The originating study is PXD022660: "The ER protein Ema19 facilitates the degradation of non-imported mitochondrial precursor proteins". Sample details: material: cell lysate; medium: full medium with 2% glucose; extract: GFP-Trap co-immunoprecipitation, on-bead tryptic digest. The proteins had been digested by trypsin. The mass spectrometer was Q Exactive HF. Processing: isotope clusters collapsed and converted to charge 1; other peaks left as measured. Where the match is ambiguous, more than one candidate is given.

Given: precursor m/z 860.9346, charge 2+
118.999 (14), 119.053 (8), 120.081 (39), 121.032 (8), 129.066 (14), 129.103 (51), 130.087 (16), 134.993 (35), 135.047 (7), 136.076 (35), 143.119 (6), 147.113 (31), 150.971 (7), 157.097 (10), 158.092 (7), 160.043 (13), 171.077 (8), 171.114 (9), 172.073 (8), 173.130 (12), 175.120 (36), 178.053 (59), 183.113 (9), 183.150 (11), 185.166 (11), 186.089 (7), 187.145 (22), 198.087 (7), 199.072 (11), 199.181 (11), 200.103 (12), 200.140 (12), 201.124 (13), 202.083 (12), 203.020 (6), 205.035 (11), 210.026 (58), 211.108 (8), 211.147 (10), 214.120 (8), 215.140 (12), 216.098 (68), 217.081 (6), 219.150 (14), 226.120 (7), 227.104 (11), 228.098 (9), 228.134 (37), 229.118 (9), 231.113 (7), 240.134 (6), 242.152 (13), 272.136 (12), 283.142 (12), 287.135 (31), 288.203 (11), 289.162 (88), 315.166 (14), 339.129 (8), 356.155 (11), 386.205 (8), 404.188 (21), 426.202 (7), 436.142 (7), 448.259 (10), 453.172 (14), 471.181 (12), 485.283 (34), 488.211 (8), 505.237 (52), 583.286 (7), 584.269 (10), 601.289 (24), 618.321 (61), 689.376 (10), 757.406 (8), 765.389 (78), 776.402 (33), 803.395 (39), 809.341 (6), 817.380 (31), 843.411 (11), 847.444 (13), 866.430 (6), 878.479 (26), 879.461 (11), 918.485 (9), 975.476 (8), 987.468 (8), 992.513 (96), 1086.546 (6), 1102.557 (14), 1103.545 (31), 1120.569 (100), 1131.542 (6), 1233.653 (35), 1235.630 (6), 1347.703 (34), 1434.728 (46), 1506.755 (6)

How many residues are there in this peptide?
It has 15 residues.

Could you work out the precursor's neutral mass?
Evaluating 2 × (m/z − 1.00728) gives 1719.855 Da.

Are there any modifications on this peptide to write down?
Modifications to report: none.

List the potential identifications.
1) TNASNLQNLFLTDNR: firm, 99%

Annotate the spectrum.
y_9 = 1120.57, y_8 = 992.51, y_2 = 289.16, y_6 = 765.39, b_2 = 216.10, y_5 = 618.32, y_4 = 505.24, y_12 = 1434.73, F immonium = 120.08, int(NL) = 228.13, y_1 = 175.12, y_10 = 1233.65, y_11 = 1347.70, b_3 = 287.14, b_10 = 1103.55, y_7 = 878.48, b_6 = 601.29, int(LT-CO) = 187.15, y_3 = 404.19, y_9-H2O = 1102.56, int(SNL) = 315.17, int(LQ) = 242.15, y_2-NH3 = 272.14, int(SN) = 202.08, int(LT) = 215.14, b_5-NH3 = 471.18, int(NL-CO) = 200.14, b_4-H2O = 356.16, b_2-NH3 = 199.07, b_8 = 843.41, b_6-NH3 = 584.27, int(ASNL) = 386.21, y_8-NH3 = 975.48, b_5 = 488.21, b_6-H2O = 583.29, int(NA) = 186.09, b_2-H2O = 198.09, y_1-NH3 = 158.09, int(TD) = 217.08

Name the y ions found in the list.
y1, y2, y3, y4, y5, y6, y7, y8, y9, y10, y11 and y12.